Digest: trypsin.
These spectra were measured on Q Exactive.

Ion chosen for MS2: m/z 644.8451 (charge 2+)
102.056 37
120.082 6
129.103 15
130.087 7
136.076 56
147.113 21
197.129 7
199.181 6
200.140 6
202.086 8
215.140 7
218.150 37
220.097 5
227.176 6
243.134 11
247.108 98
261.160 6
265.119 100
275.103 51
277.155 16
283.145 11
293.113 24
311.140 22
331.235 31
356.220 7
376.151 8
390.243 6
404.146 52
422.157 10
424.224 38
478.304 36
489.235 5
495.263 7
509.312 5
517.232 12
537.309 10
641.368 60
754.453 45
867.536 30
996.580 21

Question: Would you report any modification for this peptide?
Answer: None to report.

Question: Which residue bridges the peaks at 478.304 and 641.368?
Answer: Gap of 163.064 observed, consistent with residue mass 163.063 for tyrosine (Y).

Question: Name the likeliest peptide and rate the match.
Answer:
1. EYELLYFLAK - 99%

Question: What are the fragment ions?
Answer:
- 265.119: a2+
- 641.368: y5+
- 136.076: imm(Y)
- 404.146: b3-H2O+
- 275.103: b2-H2O+
- 754.453: y6+
- 424.224: internal LYF
- 102.056: a1+
- 218.150: y2+
- 478.304: y4+
- 331.235: y3+
- 867.536: y7+
- 293.113: b2+
- 311.140: internal YF
- 996.580: y8+
- 147.113: y1+
- 277.155: internal LY
- 129.103: y1-H2O+
- 517.232: b4-H2O+
- 243.134: internal EL
- 283.145: internal YF-CO
- 422.157: b3+
- 537.309: internal LLYF
- 130.087: y1-NH3+
- 215.140: internal EL-CO
- 356.220: internal ELL
- 495.263: internal YFLA
- 199.181: internal LL-CO
- 261.160: internal FL
- 390.243: internal LLY
- 200.140: y2-H2O+
- 227.176: internal LL
- 120.082: imm(F)

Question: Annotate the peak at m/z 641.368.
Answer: The identity of the m/z 641.368 peak is y5+: the last 5 residues (YFLAK), charge 1+.

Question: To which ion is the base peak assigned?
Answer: The peak at m/z 265.119 belongs to a2+, i.e. the first 2 residues (EY), charge 1+, minus CO.

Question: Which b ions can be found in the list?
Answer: b2 and b3.

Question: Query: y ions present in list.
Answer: y1, y2, y3, y4, y5, y6, y7 and y8.